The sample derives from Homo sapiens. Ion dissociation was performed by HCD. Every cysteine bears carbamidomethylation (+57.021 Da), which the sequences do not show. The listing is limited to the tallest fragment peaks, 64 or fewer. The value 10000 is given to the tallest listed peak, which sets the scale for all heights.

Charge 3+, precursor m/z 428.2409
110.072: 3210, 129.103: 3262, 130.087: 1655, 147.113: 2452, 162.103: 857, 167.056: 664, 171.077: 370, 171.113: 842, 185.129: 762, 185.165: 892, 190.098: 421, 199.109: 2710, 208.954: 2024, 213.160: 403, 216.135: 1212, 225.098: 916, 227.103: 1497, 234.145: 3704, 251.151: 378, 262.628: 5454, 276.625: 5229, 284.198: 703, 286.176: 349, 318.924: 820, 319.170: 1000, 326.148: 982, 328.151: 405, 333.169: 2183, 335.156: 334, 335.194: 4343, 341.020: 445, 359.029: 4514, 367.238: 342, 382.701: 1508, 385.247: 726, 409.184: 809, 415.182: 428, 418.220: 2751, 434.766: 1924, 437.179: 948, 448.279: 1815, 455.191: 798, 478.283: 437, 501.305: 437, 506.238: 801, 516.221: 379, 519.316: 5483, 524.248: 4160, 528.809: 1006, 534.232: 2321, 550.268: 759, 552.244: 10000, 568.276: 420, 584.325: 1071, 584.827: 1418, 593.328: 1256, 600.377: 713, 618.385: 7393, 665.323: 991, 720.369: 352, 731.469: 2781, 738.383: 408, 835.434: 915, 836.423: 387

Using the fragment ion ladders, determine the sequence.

The neutral mass of the precursor (m/z 428.2409, 3+) is 1281.701 Da.

y series (read from the C-terminus; start 19.018, water plus a proton):
y1 147.113: +128.095 = K
y2 234.145: +87.032 = S
y3 335.194: +101.049 = T
y4 448.279: +113.085 = L/I
y5 519.316: +71.037 = A
y6 618.385: +99.069 = V
y7 731.469: +113.084 = L/I
From the end of the y ladder to the whole peptide (MH+): 551.24 = a gap of unknown composition

b ions in order from the N-terminus, measured from a proton (1.007):
b2 227.103: +226.096 = possibly E + P (order not shown)
b3 328.151: +101.048 = T
b4 415.182: +87.031 = S
b5 552.244: +137.062 = H
b6 665.323: +113.079 = L/I
b8 835.434: +170.111 = possibly A + V, or G + L/I (order not shown)

Combined: {226.096}TSHLVALTSK. These steps give only the mass of each gap. L = Leu or Ile.

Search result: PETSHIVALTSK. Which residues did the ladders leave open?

Gap 226.096 -> PE (226.095)
Its calculated mass is 1281.693 Da, and the precursor gives 1281.701.

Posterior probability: 99%
Fragment annotation: H immonium at 110.072 | y1-H2O at 129.103 | y1-NH3 at 130.087 | y1 at 147.113 | VA internal at 171.113 | AL internal at 185.129 | IV-CO internal at 185.165 | a2 at 199.109 | IV internal at 213.160 | y2-H2O at 216.135 | SH internal at 225.098 | b2 at 227.103 | y2 at 234.145 | HI internal at 251.151 | b5 2+ at 276.625 | IVA internal at 284.198 | ALT internal at 286.176 | TSH internal at 326.148 | b3 at 328.151 | b6 2+ at 333.169 | y3 at 335.194 | b7 2+ at 382.701 | VALT internal at 385.247 | b4 at 415.182 | b8 2+ at 418.220 | y8 2+ at 434.766 | y4 at 448.279 | ETSH internal at 455.191 | y9 2+ at 478.283 | y5-H2O at 501.305 | y5 at 519.316 | a5 at 524.248 | y10 2+ at 528.809 | b5-H2O at 534.232 | b5 at 552.244 | y11-H2O 2+ at 584.325 | y11-H2O 2+ iso1 at 584.827 | y11 2+ at 593.328 | y6-H2O at 600.377 | y6 at 618.385 | b6 at 665.323 | y7 at 731.469 | b8 at 835.434